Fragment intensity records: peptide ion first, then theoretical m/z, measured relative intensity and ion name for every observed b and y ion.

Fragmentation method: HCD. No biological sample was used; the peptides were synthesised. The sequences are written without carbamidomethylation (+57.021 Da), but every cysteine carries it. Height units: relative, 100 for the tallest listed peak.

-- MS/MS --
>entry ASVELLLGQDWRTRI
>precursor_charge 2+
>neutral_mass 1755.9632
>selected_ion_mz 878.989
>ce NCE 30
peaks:
387.187 20 <b4>;
500.271 40 <b5>;
613.356 40 <b6>;
685.899 40 <y11^2>;
731.431 100 <y5>;
813.442 40 <b14^2>

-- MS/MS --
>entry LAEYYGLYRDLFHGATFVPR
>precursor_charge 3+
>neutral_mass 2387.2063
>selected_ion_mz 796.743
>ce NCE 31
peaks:
175.119 38 <y1>;
185.128 62 <b2>;
272.172 7 <y2>;
314.171 38 <b3>;
442.741 55 <y8^2>;
518.309 7 <y4>;
572.817 3 <y10^2>;
619.356 21 <y5>;
679.343 10 <b11^2>;
690.393 21 <y6>;
747.415 100 <y7>;
789.912 17 <y13^2>;
821.407 38 <b13^2>;
849.917 14 <b14^2>;
874.965 90 <y15^2>;
884.474 21 <y8>;
885.436 14 <b15^2>;
956.497 79 <y16^2>;
1031.542 7 <y9>;
1038.029 52 <y17^2>;
1102.550 48 <y18^2>;
1138.068 34 <y19^2>;
1244.595 7 <b10>;
1504.747 7 <b12>

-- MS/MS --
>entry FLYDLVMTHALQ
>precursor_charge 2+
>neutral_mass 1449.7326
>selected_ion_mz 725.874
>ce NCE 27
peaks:
147.076 53 <y1>;
260.160 12 <y2>;
261.160 90 <b2>;
331.198 5 <y3>;
424.223 9 <b3>;
468.257 21 <y4>;
539.250 27 <b4>;
560.778 10 <b9^2>;
569.304 23 <y5>;
596.297 13 <b10^2>;
652.334 20 <b5>;
700.345 69 <y6>;
751.403 10 <b6>;
799.413 75 <y7>;
912.497 36 <y8>;
1027.524 58 <y9>;
1190.587 100 <y10>;
1191.587 68 <b10>;
1303.672 11 <y11>;
1304.671 39 <b11>

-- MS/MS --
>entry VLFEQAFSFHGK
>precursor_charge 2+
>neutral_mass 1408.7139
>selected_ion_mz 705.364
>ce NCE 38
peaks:
147.113 6 <y1>;
204.134 33 <y2>;
213.160 73 <b2>;
341.193 100 <y3>;
360.228 10 <b3>;
361.685 1 <y6^2>;
488.262 26 <y4>;
489.271 7 <b4>;
575.294 44 <y5>;
599.288 2 <y10^2>;
688.366 1 <b6>;
722.362 34 <y6>;
793.399 38 <y7>;
921.458 15 <y8>;
922.467 8 <b8>;
1050.500 18 <y9>;
1197.569 17 <y10>;
1310.653 2 <y11>

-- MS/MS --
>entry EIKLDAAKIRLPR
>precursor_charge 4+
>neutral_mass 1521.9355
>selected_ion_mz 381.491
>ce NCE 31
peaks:
175.119 19 <y1>;
261.517 2 <y6^3>;
271.182 3 <y4^2>;
272.172 7 <y2>;
285.196 9 <y7^3>;
308.875 35 <y8^3>;
327.724 36 <y5^2>;
347.217 5 <y9^3>;
371.229 2 <b3>;
384.912 4 <y10^3>;
385.256 7 <y3>;
391.772 79 <y6^2>;
427.290 100 <y7^2>;
427.610 17 <y11^3>;
462.809 62 <y8^2>;
465.305 1 <y12^3>;
520.322 53 <y9^2>;
576.864 34 <y10^2>;
599.340 1 <b5>;
640.912 4 <y11^2>;
654.441 1 <y5>

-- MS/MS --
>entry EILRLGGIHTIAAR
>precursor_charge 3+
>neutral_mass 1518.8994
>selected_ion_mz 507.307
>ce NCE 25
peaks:
334.696 33 <y6^2>;
430.277 33 <y4>;
495.298 100 <b9^2>;
531.325 83 <y5>;
545.822 33 <b10^2>;
639.394 17 <y12^2>;
852.530 50 <b8>

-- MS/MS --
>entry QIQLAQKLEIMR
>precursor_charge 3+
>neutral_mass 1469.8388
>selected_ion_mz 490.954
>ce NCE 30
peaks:
175.119 27 <y1>;
242.150 19 <b2>;
306.159 12 <y2>;
331.189 1 <y5^2>;
370.208 3 <b3>;
395.236 29 <y6^2>;
419.243 54 <y3>;
459.265 11 <y7^2>;
494.784 67 <y8^2>;
548.286 94 <y4>;
551.326 65 <y9^2>;
615.355 35 <y10^2>;
661.370 100 <y5>;
671.897 9 <y11^2>;
789.465 48 <y6>;
917.524 12 <y7>;
988.561 15 <y8>;
1101.645 1 <y9>

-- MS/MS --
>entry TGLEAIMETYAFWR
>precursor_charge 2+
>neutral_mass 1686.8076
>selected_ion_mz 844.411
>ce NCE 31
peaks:
159.076 7 <b2>;
175.119 11 <y1>;
272.160 17 <b3>;
361.198 8 <y2>;
401.203 11 <b4>;
472.240 27 <b5>;
508.267 6 <y3>;
579.304 10 <y4>;
585.324 7 <b6>;
716.365 1 <b7>;
742.367 13 <y5>;
843.415 30 <y6>;
845.407 1 <b8>;
972.457 39 <y7>;
1103.498 100 <y8>;
1216.582 46 <y9>;
1287.619 37 <y10>;
1416.662 13 <y11>

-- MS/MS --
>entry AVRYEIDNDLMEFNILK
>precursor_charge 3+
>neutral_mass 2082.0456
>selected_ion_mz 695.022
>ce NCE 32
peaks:
147.113 18 <y1>;
171.113 6 <b2>;
260.197 22 <y2>;
310.164 2 <b5^2>;
327.214 11 <b3>;
366.706 1 <b6^2>;
373.281 9 <y3>;
424.219 5 <b7^2>;
447.741 3 <y7^2>;
481.241 4 <b8^2>;
487.324 14 <y4>;
490.277 5 <b4>;
538.754 24 <b9^2>;
595.296 2 <b10^2>;
619.320 46 <b5>;
634.392 38 <y5>;
732.404 30 <b6>;
763.435 60 <y6>;
847.431 37 <b7>;
894.475 79 <y7>;
961.474 8 <b8>;
1007.559 12 <y8>;
1076.501 100 <b9>;
1122.586 4 <y9>;
1189.585 16 <b10>;
1236.629 2 <y10>;
1320.625 2 <b11>;
1449.668 1 <b12>

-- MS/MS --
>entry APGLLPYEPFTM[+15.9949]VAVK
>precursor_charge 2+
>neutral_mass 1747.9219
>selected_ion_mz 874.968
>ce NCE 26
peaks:
147.113 4 <y1>;
169.097 4 <b2>;
226.119 10 <b3>;
246.181 4 <y2>;
317.218 4 <y3>;
339.203 49 <b4>;
416.287 2 <y4>;
452.287 100 <b5>;
549.340 2 <b6>;
563.322 2 <y5>;
649.328 18 <y11^2>;
664.370 2 <y6>;
705.871 12 <y12^2>;
712.403 3 <b7>;
839.450 6 <y15^2>;
841.445 8 <b8>;
908.491 23 <y8>;
1037.534 5 <y9>;
1200.597 4 <y10>;
1297.650 95 <y11>;
1410.734 11 <y12>;
1580.839 2 <y14>

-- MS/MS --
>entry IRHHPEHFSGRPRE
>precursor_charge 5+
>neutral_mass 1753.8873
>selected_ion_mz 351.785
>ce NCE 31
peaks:
204.129 8 <b3^2>;
270.192 42 <b2>;
272.659 8 <b4^2>;
307.672 9 <y5^2>;
329.170 21 <y8^3>;
351.188 100 <y6^2>;
385.706 17 <b6^2>;
401.214 25 <y3>;
404.535 26 <y10^3>;
407.251 56 <b3>;
424.722 83 <y7^2>;
454.236 9 <b7^2>;
493.252 67 <y8^2>;
544.310 36 <b4>;
557.773 52 <y9^2>;
606.299 17 <y10^2>;
701.369 7 <y6>;
770.406 10 <b6>